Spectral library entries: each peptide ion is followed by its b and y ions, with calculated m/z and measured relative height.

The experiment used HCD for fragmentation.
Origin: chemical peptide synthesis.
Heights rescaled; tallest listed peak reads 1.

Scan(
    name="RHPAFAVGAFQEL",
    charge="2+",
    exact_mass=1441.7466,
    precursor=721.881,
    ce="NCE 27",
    m_z=[132.1019, 261.1445, 294.1673, 340.6850, 389.2031, 390.2192, 418.7299, 454.2485, 462.2572, 527.7827, 591.8120, 607.3086, 609.3256, 656.3333, 664.3301, 680.3627, 763.3985, 779.4311, 834.4356, 836.4526, 907.4897, 981.5040, 1054.5581, 1149.5939, 1182.6167, 1311.6593],
    intensity=[0.151, 0.084, 0.414, 0.062, 0.180, 0.084, 0.463, 0.559, 0.178, 0.215, 0.567, 0.019, 0.254, 1.000, 0.070, 0.337, 0.086, 0.755, 0.058, 0.249, 0.859, 0.027, 0.691, 0.094, 0.396, 0.045],
    label=["y_1", "y_2", "b_2", "b_6++", "y_3", "b_7++", "b_8++", "b_9++", "b_4", "b_10++", "b_11++", "y_5", "b_5", "b_12++", "y_6", "b_6", "y_7", "b_7", "y_8", "b_8", "b_9", "y_9", "b_10", "y_11", "b_11", "b_12"]
)

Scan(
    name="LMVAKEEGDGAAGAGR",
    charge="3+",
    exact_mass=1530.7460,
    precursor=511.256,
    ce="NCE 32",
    m_z=[175.1190, 216.1217, 232.1404, 245.1318, 303.1775, 344.2002, 360.1990, 431.2361, 502.2732, 594.7838, 644.3180, 674.3217, 709.8383, 731.3431, 801.4175, 858.4390, 860.3857, 973.4659, 989.4283, 1030.4874, 1101.5245, 1117.5232, 1188.5603],
    intensity=[0.100, 0.088, 0.088, 0.606, 0.134, 0.074, 0.994, 1.000, 0.172, 0.660, 0.812, 0.123, 0.379, 0.503, 0.017, 0.020, 0.613, 0.018, 0.768, 0.088, 0.040, 0.078, 0.048],
    label=["y_1", "y_5++", "y_2", "b_2", "y_3", "b_3", "y_4", "y_5", "y_6", "y_13++", "y_14++", "y_8", "y_15++", "y_9", "b_7", "b_8", "y_10", "b_9", "y_11", "b_10", "b_11", "y_12", "y_13"]
)

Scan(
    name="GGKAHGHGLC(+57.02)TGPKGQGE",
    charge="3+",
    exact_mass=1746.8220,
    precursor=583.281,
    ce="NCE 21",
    m_z=[148.0604, 205.0819, 243.1452, 314.1823, 323.1644, 408.2172, 451.2412, 467.2084, 488.2325, 538.7563, 552.2611, 567.2671, 615.3097, 645.3216, 649.3013, 672.3311, 679.8409, 708.3517, 717.8307, 753.3493, 772.3810, 773.3788, 800.8917, 933.4095],
    intensity=[0.425, 0.544, 0.173, 0.260, 0.360, 1.000, 0.241, 0.219, 0.817, 0.502, 0.473, 0.782, 0.278, 0.290, 0.317, 0.564, 0.415, 0.175, 0.433, 0.820, 0.904, 0.693, 0.811, 0.429],
    label=["y_1", "y_2", "b_3", "b_4", "b_7++", "b_9++", "b_5", "y_9++", "b_10++", "b_11++", "y_11++", "b_12++", "y_6", "b_7", "y_13++", "y_7", "b_14++", "b_15++", "y_14++", "y_15++", "b_16++", "y_8", "b_17++", "y_9"]
)

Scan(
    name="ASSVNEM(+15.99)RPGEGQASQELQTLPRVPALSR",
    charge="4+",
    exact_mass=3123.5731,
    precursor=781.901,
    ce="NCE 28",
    m_z=[159.0764, 175.1190, 246.1084, 345.1768, 448.2773, 459.2198, 504.8193, 543.3250, 555.3431, 588.2624, 619.3724, 675.9144, 680.3015, 740.4357, 745.4011, 797.4348, 804.4650, 828.4030, 846.4466, 847.9810, 883.4996, 889.4608, 891.3989, 917.4557, 927.4751, 947.5289, 955.1504, 960.4979, 976.0396, 984.1611, 989.5086, 1018.5193, 1069.0717, 1117.5980, 1174.5157, 1231.5372],
    intensity=[0.135, 0.044, 0.053, 0.040, 0.037, 0.019, 0.029, 0.014, 0.037, 0.028, 0.092, 0.169, 0.025, 0.193, 0.103, 0.133, 0.189, 0.010, 0.234, 0.447, 0.408, 0.239, 0.028, 0.010, 1.000, 0.035, 0.020, 0.163, 0.117, 0.055, 0.237, 0.021, 0.024, 0.091, 0.015, 0.011],
    label=["b_2", "y_1", "b_3", "b_4", "y_8++", "b_5", "y_9++", "y_5", "y_10++", "b_6", "y_11++", "y_12++", "b_13++", "y_13++", "y_21+++", "y_22+++", "y_14++", "b_23+++", "y_23+++", "y_15++", "y_16++", "y_24+++", "b_8", "b_26+++", "y_25+++", "y_17++", "b_27+++", "y_26+++", "y_18++", "b_28+++", "y_27+++", "y_28+++", "y_20++", "y_21++", "b_11", "b_12"]
)

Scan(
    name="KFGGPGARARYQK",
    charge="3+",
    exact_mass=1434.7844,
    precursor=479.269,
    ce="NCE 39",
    m_z=[147.1128, 276.1707, 438.2347, 523.7963, 544.2878, 552.3071, 580.8178, 581.3174, 594.3358, 645.3467, 654.3520, 665.3729],
    intensity=[0.036, 0.015, 0.019, 0.035, 0.028, 0.040, 0.585, 0.372, 0.009, 0.038, 1.000, 0.028],
    label=["y_1", "b_2", "y_3", "y_9++", "b_6", "y_10++", "y_11++", "b_11++", "y_4", "b_12++", "y_12++", "y_5"]
)

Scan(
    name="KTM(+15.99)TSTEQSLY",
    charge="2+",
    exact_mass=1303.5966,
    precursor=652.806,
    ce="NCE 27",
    m_z=[182.0812, 230.1499, 295.1652, 377.1853, 398.1813, 462.2106, 505.7266, 562.2686, 666.3127, 795.3553, 923.4139, 1010.4459, 1123.5299],
    intensity=[0.679, 0.070, 0.265, 0.067, 0.086, 0.139, 0.273, 0.141, 0.114, 0.370, 0.323, 1.000, 0.350],
    label=["y_1", "b_2", "y_2", "b_3", "b_7++", "b_8++", "b_9++", "b_10++", "b_6", "b_7", "b_8", "b_9", "b_10"]
)

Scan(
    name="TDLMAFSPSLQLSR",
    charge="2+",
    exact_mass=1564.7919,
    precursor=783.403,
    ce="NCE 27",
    m_z=[175.1190, 217.0819, 262.1510, 330.1660, 375.2350, 400.7349, 444.2509, 461.2065, 503.2936, 517.7851, 532.2435, 553.3036, 616.3777, 618.8239, 675.3659, 679.3120, 703.4097, 766.3440, 800.4625, 887.4945, 1034.5629, 1063.5128, 1105.6000, 1191.5714, 1236.6405, 1304.6555, 1349.7246],
    intensity=[0.023, 0.152, 0.057, 0.666, 0.053, 0.025, 0.016, 0.140, 0.052, 0.006, 0.236, 0.005, 0.014, 0.028, 0.021, 0.101, 0.037, 0.066, 0.969, 0.980, 1.000, 0.004, 0.776, 0.007, 0.243, 0.005, 0.022],
    label=["y_1", "b_2", "y_2", "b_3", "y_3", "y_7++", "y_8++", "b_4", "y_4", "y_9++", "b_5", "y_10++", "y_5", "y_11++", "y_12++", "b_6", "y_6", "b_7", "y_7", "y_8", "y_9", "b_10", "y_10", "b_11", "y_11", "b_12", "y_12"]
)

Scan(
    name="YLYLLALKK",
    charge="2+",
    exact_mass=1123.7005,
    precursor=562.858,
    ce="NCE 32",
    m_z=[147.1128, 275.2078, 277.1547, 388.2918, 424.7838, 440.2180, 459.3289, 481.3259, 553.3021, 572.4130, 666.3861, 685.4971, 737.4232, 848.5604, 961.6445],
    intensity=[0.160, 0.111, 0.639, 0.078, 0.149, 0.177, 0.150, 0.091, 0.070, 0.267, 0.030, 0.292, 0.022, 1.000, 0.128],
    label=["y_1", "y_2", "b_2", "y_3", "y_7++", "b_3", "y_4", "y_8++", "b_4", "y_5", "b_5", "y_6", "b_6", "y_7", "y_8"]
)

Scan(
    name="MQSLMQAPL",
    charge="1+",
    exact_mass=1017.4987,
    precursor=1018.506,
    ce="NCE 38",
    m_z=[229.1547, 260.1064, 300.1918, 347.1384, 460.2224, 591.2629],
    intensity=[0.475, 1.000, 0.049, 0.478, 0.106, 0.025],
    label=["y_2", "b_2", "y_3", "b_3", "b_4", "b_5"]
)

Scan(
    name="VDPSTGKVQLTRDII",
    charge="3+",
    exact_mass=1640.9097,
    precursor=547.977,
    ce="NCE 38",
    m_z=[132.1019, 215.1026, 516.3140, 543.3375, 571.8482, 617.3617, 665.8881, 714.4145, 730.4457, 858.5043, 957.5728, 1142.6892],
    intensity=[0.392, 0.515, 0.136, 0.288, 0.185, 0.538, 0.602, 0.590, 0.680, 1.000, 0.824, 0.218],
    label=["y_1", "b_2", "y_4", "y_9++", "y_10++", "y_5", "y_12++", "y_13++", "y_6", "y_7", "y_8", "y_10"]
)

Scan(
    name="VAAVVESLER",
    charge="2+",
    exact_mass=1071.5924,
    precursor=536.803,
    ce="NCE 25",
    m_z=[171.1128, 175.1190, 242.1499, 304.1616, 341.2183, 366.6980, 416.2322, 417.2456, 440.2867, 451.7507, 487.2693, 504.2776, 569.3293, 633.3203, 656.3614, 732.3887, 769.4454, 831.4570, 898.4880, 902.4942, 973.5313],
    intensity=[0.478, 0.034, 0.603, 0.029, 0.326, 0.055, 0.035, 0.036, 0.068, 0.062, 0.030, 0.158, 0.022, 0.460, 0.004, 1.000, 0.003, 0.357, 0.004, 0.578, 0.145],
    label=["b_2", "y_1", "b_3", "y_2", "b_4", "y_6++", "y_7++", "y_3", "b_5", "y_8++", "y_9++", "y_4", "b_6", "y_5", "b_7", "y_6", "b_8", "y_7", "b_9", "y_8", "y_9"]
)